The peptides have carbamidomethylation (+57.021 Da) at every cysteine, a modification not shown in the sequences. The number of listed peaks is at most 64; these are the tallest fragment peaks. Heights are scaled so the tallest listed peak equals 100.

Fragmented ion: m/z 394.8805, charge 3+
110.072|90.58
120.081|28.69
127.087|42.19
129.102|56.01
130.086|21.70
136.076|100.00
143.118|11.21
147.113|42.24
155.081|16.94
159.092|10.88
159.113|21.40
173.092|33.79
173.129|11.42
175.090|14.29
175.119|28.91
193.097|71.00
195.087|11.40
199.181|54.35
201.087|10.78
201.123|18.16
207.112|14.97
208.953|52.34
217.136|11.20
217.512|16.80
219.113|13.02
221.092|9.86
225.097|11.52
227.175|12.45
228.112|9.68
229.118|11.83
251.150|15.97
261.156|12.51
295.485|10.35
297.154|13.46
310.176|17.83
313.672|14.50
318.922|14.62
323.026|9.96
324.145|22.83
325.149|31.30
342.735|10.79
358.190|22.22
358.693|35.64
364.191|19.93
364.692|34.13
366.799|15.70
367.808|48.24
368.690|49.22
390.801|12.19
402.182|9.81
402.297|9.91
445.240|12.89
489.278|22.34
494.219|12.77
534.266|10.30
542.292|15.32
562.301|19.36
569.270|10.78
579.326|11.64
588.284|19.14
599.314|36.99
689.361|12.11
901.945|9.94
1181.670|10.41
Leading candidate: GYLLHGPPGSGK
Confidence: confident
Formula: C54H83N15O15
Mass error: +0.3 ppm
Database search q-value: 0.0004
Precursor neutral mass: 1181.620 Da
Stretches of unproven order: G1-Y2, P8-G11
Fragment assignments: imm. Y (136.076), imm. H (110.072), a2 (193.097), y1-18 (129.102), y8(2+) (368.690), y1 (147.113), y7 (599.314), y1-17 (130.086), y6 (542.292), y5 (445.240), b2 (221.092)

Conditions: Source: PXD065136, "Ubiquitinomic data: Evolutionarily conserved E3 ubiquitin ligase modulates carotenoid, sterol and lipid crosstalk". Sample: Phaffia rhodozyma. Conditions of this sample: strain: CBS 6938; genotype: wild type; material: cells; time: 12 h culture; extract: K-ε-GG ubiquitin remnant peptide enrichment. Digestion protease: trypsin. Instrument used: Q Exactive HF-X. Fragmentation used: HCD.